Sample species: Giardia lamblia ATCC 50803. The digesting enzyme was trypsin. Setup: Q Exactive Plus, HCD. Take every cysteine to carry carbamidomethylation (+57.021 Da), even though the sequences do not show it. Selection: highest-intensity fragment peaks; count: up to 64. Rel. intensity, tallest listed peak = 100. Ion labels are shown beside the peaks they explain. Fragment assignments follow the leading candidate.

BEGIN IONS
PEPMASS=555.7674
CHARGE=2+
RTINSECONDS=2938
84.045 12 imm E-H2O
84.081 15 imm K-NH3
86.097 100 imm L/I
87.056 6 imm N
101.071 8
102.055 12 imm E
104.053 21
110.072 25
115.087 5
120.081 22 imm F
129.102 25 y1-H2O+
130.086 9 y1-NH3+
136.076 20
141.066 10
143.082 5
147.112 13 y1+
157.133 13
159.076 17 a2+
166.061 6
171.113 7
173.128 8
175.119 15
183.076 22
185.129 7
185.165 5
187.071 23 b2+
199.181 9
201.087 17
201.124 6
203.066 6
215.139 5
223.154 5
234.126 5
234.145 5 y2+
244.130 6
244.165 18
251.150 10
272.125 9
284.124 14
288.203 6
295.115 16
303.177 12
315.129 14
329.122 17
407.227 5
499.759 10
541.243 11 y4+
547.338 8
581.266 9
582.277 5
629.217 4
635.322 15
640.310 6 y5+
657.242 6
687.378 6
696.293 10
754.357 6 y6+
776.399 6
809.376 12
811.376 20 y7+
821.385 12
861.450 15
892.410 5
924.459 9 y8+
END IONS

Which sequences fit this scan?
1. GELGNVCFSK [almost certain]

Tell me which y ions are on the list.
y1, y2, y4, y5, y6, y7 and y8.

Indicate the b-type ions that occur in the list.
b2.